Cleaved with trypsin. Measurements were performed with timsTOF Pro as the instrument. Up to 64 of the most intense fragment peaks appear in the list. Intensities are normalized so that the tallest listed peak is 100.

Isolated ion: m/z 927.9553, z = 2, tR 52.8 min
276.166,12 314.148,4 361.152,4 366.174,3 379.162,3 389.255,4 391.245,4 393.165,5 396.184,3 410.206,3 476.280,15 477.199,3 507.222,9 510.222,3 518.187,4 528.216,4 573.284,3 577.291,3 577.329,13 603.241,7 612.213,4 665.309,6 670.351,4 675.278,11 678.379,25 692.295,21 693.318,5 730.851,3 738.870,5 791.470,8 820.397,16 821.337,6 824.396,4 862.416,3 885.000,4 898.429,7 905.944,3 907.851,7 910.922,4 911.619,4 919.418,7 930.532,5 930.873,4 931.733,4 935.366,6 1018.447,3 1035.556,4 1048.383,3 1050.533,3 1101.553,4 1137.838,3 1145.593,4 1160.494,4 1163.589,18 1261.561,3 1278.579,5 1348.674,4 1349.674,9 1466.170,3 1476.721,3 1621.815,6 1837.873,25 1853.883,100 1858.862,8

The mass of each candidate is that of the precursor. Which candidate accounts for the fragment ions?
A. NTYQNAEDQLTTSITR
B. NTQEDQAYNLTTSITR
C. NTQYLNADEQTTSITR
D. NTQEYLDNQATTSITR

Choice A (NTYQNAEDQLTTSITR). The counts of b and y ions that match are 16 for A, 8 for B, 9 for C and 7 for D.

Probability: 90%
Fragment assignments:
| m/z | ion |
|---|---|
| 678.379 | y6 |
| 692.295 | b6 |
| 1163.589 | y10 |
| 820.397 | y14++ |
| 476.280 | y4 |
| 577.329 | y5 |
| 276.166 | y2 |
| 675.278 | b6-NH3 |
| 507.222 | b4 |
| 791.470 | y7 |
| 919.418 | precursor-NH3++ |
| 603.241 | b5-H2O |
| 821.337 | b7 |
| 738.870 | y13++ |
| 1278.579 | b11 |
| 1160.494 | b10-NH3 |
| 361.152 | b3-H2O |
| 1145.593 | y10-H2O |
| 389.255 | y3 |
| 314.148 | int QNA |
| 1348.674 | y12 |
| 573.284 | y10-H2O++ |
| 862.416 | y15-NH3++ |
| 1476.721 | y13 |
| 379.162 | b3 |